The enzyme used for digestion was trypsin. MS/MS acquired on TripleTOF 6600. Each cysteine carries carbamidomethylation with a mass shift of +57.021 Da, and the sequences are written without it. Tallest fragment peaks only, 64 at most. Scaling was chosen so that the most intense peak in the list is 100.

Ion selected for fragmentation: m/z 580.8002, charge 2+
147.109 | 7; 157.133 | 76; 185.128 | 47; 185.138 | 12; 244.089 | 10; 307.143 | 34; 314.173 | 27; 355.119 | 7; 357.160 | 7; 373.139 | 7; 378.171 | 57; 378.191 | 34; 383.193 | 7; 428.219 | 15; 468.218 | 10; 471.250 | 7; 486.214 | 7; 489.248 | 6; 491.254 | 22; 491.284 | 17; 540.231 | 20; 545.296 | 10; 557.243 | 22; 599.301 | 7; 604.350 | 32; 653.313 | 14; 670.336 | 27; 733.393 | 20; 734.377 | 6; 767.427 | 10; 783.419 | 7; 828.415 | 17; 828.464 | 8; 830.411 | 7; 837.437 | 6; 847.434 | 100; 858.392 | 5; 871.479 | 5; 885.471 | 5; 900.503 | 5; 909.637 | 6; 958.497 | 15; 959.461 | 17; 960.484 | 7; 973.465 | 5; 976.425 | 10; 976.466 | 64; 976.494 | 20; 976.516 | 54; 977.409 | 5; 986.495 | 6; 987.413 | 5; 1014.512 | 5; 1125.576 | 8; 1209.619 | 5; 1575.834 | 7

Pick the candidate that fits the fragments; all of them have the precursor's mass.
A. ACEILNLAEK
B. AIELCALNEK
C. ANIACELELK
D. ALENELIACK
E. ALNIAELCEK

The answer is ALENELIACK, option D. Matched b and y ions per candidate: 4 for A, 9 for B, 3 for C, 16 for D and 6 for E.

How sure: very strong, 99%
Ion assignments: 147.11 -> y1, 307.14 -> y2, 378.17 -> y3, 491.25 -> y4, 604.35 -> y5, 733.39 -> y6, 847.43 -> y7, 976.47 -> y8, 545.30 -> y9++, 185.13 -> b2, 314.17 -> b3, 428.22 -> b4, 557.24 -> b5, 670.34 -> b6, 783.42 -> b7, 1014.51 -> b9, 830.41 -> y7-NH3, 958.50 -> y8-H2O, 959.46 -> y8-NH3, 540.23 -> b5-NH3, 653.31 -> b6-NH3, 837.44 -> b8-NH3, 157.13 -> a2, 986.50 -> a9, 244.09 -> int. EN, 355.12 -> int. ENE-H2O, 373.14 -> int. ENE, 486.21 -> int. LENE